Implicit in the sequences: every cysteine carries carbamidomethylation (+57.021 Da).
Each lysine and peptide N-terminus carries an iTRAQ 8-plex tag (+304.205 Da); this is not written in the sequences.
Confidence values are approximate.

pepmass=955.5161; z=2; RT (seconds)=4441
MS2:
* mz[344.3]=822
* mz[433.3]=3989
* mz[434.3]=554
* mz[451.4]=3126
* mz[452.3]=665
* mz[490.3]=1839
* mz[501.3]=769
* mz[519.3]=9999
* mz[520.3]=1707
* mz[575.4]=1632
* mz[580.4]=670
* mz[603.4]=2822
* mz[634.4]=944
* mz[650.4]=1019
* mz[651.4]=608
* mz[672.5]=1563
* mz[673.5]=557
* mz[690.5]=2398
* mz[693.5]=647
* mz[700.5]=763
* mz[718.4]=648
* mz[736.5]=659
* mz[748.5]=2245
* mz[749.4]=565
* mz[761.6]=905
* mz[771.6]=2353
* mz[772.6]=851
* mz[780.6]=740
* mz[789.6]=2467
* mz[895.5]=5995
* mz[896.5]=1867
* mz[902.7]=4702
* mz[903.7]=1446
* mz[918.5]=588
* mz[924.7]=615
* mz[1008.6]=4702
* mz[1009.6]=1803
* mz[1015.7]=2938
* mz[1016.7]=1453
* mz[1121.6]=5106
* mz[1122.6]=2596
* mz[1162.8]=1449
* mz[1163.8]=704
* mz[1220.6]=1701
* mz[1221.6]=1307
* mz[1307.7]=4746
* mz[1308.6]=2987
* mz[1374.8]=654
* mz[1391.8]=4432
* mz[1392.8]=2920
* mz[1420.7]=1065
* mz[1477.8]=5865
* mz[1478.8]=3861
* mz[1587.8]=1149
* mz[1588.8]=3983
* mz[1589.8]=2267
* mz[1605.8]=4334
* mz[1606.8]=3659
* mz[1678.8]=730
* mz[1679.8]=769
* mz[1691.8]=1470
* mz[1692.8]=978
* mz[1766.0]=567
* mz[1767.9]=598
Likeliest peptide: QGLSVLLFNDGTEGR - near certain, 99%
Mods: only the fixed ones | Molecular formula: C76[13C]7H136N23[15N]O27 | Share of listed intensity explained: 77% | Cleavages seen: 11 of 14 | Source protein: Phosphoacetylglucosamine mutase (Pgm3, A6I1U8) | Measured neutral mass: 1909.018 Da
Peak identities:
519.3 y5
634.4 y6 +D
748.5 y7 +N
895.5 y8 +F
1008.6 y9 +L
1121.6 y10 +L
1220.6 y11 +V
1307.7 y12 +S
1420.7 y13 +L
1477.8 y14 +G
433.3 b1 +Q
490.3 b2 +G
603.4 b3 +L
690.5 b4 +S
789.6 b5 +V
902.7 b6 +L
1015.7 b7 +L
1162.8 b8 +F
1391.8 b10 +ND
1678.8 b13 +GTE
344.3 y3-NH3
501.3 y5-H2O
672.5 b4-H2O
771.6 b5-H2O
1374.8 b10-NH3
575.4 a3
761.6 a5
434.3 b1 isotope
520.3 y5 isotope
749.4 y7 isotope
896.5 y8 isotope
903.7 b6 isotope
1009.6 y9 isotope
1016.7 b7 isotope
1122.6 y10 isotope
1163.8 b8 isotope
1221.6 y11 isotope
1308.6 y12 isotope
1392.8 b10 isotope
1478.8 y14 isotope
1679.8 b13 isotope

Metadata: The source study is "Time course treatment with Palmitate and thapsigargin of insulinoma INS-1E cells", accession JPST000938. Organism: Rattus rattus. Recorded for this sample: material: INS-1E insulinoma cells; strain: INS-1E. The sample was digested using trypsin. Instrument = LTQ Orbitrap Velos; fragmentation = CID. Fragment masses are of low resolution, good to about 0.5 m/z.